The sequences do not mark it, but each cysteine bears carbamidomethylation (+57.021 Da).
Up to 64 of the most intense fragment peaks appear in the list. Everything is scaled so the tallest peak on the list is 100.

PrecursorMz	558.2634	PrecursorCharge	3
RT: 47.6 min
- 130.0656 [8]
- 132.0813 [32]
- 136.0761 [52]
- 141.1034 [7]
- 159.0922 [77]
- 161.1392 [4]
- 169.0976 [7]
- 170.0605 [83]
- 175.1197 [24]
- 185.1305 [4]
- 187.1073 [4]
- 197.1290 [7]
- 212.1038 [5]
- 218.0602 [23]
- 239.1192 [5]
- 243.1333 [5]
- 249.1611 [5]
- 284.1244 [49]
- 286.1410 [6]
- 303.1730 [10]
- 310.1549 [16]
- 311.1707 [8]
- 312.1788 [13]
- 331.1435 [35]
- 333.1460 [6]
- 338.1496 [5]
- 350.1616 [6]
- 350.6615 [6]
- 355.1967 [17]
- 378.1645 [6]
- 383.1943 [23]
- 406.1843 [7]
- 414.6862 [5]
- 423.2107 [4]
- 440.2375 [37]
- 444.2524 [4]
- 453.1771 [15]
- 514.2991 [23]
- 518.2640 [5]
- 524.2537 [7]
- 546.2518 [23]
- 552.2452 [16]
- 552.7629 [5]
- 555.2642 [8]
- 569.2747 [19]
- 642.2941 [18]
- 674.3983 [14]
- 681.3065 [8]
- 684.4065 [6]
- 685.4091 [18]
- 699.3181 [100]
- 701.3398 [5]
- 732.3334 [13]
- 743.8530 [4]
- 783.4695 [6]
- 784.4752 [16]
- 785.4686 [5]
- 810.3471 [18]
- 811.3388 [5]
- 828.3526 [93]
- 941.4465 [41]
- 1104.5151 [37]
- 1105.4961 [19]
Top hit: WPADVYLEGSDQHR (firm, 99%)
Modified residues: none | Formula: C74H105N21O24 | Calculated monoisotopic mass: 1671.7641 Da | Precursor mass error: +2.5 ppm | Matched intensity: 60% | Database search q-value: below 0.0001 | Protein: Isoleucine--tRNA ligase (ileS, P0C123) | Species: Brucella abortus | Stretches of unproven order: P2-V5
Ions assigned: 136.0761 immonium Y | 141.1034 internal PA-28 | 159.0922 immonium W | 169.0976 internal PA | 175.1197 y1 | 243.1333 internal LE | 284.1244 internal PAD | 286.1410 internal ADV | 312.1788 y2 | 350.1616 y6^2 | 378.1645 internal DVY | 383.1943 internal PADV | 414.6862 y7^2 | 423.2107 y3-17 | 440.2375 y3 | 552.7629 y9^2 | 555.2642 y4 | 569.2747 b5 | 642.2941 y5 | 681.3065 y6-18 | 699.3181 y6 | 732.3334 b6 | 743.8530 y13^2 | 810.3471 y7-18 | 811.3388 y7-17 | 828.3526 y7 | 941.4465 y8 | 1104.5151 y9
Probable co-eluting peptide: CGIVGLPNVGK, 2+, precursor 557.31. Ions: 218.0602 b2 | 331.1435 b3 | 514.2991 y5 | 684.4065 y7 | 783.4695 y8

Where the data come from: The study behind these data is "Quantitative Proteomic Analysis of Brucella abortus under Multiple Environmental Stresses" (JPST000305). Source organism: Brucella abortus. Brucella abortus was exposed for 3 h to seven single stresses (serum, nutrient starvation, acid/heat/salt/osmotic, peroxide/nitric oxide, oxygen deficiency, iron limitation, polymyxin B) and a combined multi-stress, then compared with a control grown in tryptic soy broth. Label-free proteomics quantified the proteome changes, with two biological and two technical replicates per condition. The sample: strain: 104-M; material: cells. The protein sample was treated with trypsin for digestion. The instrument used was Q Exactive.